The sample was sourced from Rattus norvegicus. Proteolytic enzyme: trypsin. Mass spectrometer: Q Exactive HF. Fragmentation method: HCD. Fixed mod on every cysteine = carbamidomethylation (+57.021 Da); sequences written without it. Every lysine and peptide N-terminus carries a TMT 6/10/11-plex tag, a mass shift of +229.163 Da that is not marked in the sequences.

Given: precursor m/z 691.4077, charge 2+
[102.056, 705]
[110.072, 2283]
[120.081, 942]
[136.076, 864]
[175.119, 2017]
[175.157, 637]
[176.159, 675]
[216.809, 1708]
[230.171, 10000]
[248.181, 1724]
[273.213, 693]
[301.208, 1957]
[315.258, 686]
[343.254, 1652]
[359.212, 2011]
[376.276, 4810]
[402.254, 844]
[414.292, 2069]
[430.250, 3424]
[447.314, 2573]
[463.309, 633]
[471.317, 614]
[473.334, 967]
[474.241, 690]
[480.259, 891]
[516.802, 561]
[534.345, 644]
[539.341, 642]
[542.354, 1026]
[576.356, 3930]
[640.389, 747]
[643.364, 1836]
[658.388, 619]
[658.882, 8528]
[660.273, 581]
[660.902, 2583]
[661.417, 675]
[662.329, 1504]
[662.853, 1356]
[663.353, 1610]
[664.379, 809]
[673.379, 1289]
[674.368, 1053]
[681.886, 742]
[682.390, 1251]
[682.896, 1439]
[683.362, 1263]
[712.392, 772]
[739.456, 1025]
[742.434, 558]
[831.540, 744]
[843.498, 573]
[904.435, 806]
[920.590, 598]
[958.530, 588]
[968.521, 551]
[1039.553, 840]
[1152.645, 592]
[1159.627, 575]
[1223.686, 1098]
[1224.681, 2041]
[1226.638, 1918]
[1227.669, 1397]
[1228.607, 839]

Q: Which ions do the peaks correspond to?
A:
ion	m/z
y1 +K	376.276
y2 +Y	539.341
y3 +T	640.389
y4 +V	739.456
y6 +ND	968.521
y7 +A	1039.553
b1 +L	343.254
b2 +A	414.292
b4 +ND	643.364
b5 +V	742.434
a1	315.258
precursor-NH3(2+)	682.896
immonium Y	136.076
intact tag	230.171

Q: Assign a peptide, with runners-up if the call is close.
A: LANDVTYK
Estimated confidence: 99%

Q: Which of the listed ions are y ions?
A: y1, y2, y3, y4, y6 and y7.

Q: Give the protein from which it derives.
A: DNA-binding protein SMUBP-2 (Ighmbp2, Q9EQN5), residues 138 to 145.

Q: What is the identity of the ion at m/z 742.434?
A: m/z 742.434 = b5; the first 5 residues (LANDV), charge 1+.